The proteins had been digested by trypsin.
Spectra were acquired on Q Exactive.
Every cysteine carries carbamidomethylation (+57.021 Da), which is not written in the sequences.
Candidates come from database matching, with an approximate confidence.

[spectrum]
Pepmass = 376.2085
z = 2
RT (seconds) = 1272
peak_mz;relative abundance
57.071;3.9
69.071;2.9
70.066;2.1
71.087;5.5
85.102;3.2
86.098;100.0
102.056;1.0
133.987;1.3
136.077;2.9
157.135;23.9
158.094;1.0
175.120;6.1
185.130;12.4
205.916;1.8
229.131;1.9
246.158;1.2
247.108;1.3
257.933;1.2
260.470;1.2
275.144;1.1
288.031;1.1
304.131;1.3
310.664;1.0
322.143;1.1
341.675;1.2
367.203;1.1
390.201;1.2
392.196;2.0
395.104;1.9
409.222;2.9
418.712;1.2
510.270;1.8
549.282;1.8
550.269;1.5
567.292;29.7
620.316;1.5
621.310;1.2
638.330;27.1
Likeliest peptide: IAGTYAR (prob. 99%)
Mods: none | Chemical formula: C33H54N10O10 | Theoretical neutral mass: 750.4024 Da | Precursor mass error: +0.0 ppm | Matched intensity: 87% | Bonds covered: 6 of 6 | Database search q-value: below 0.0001
Ions assigned:
- 86.098: Imm-L/I
- 136.077: Imm-Y
- 157.135: a(2)+
- 158.094: y(1)-NH3+
- 175.120: y(1)+
- 185.130: b(2)+
- 229.131: y(2)-NH3+
- 246.158: y(2)+
- 275.144: y(5)-H2O++
- 304.131: internal GTY-H2O
- 310.664: y(6)-H2O++
- 322.143: internal GTY
- 367.203: p-H2O++
- 392.196: y(3)-NH3+
- 409.222: y(3)+
- 510.270: y(4)+
- 549.282: y(5)-H2O+
- 550.269: y(5)-NH3+
- 567.292: y(5)+
- 620.316: y(6)-H2O+
- 638.330: y(6)+